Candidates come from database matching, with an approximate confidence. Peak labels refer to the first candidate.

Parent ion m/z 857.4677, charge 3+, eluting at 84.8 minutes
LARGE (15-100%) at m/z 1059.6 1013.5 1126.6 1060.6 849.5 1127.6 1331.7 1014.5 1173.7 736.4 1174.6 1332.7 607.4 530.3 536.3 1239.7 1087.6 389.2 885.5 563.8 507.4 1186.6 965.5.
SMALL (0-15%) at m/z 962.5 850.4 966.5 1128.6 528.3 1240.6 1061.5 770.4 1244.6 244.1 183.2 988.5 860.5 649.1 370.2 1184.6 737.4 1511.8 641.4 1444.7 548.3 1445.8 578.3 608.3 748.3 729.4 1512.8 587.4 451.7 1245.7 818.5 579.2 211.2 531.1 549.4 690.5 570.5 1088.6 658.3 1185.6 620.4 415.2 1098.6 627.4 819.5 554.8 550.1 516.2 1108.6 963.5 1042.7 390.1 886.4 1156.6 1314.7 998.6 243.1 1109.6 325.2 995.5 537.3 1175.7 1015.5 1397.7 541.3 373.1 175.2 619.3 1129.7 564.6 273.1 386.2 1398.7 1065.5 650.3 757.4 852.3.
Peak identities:
389.2,y4
536.3,y5
607.4,y6
736.4,y7
849.5,y8
962.5,y9
1059.6,y10
530.3,y10++
1173.7,y11
587.4,y11++
1244.6,y12
1331.7,y13
1444.7,y14
965.5,y18++
370.2,b3
528.3,b5
641.4,b6
770.4,b7
885.5,b8
1013.5,b9
507.4,b9++
1126.6,b10
563.8,b10++
1239.7,b11
620.4,b11++
1397.7,b13
1511.8,b14
1042.7,y10-NH3
1314.7,y13-NH3
995.5,b9-H2O
1108.6,b10-H2O
690.5,b13-H2O++
1098.6,a10
537.3,y5 iso1
608.3,y6 iso1
737.4,y7 iso1
850.4,y8 iso1
886.4,b8 iso1
963.5,y9 iso1
1014.5,b9 iso1
1060.6,y10 iso1
1127.6,b10 iso1
1174.6,y11 iso1
1240.6,b11 iso1
1245.7,y12 iso1
1332.7,y13 iso1
1398.7,b13 iso1
1445.8,y14 iso1
1512.8,b14 iso1
Peptide call: KIQGTLEDQIISANPLLEAFGNAK (confidence 0.99)
Chemical formula: C114H188N30O37; Precursor error: +2.4 ppm; Backbone bonds with an ion: 17 of 23; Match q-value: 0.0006; Observed mass: 2569.381 Da; Order not shown by the fragments: K1-Q3, G4-T5, G21-K24

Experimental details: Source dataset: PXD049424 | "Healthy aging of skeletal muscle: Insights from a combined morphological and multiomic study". The sample under study is from Homo sapiens. Recorded for this sample: material: skeletal muscle biopsy; clinical group: healthy (no neuromuscular disorder); extract: whole tissue protein lysate, tryptic digest. Proteins were digested with trypsin. Fragment spectra were generated by HCD and measured on Orbitrap Fusion Lumos. The fragment scans are low resolution (about ±0.5 m/z).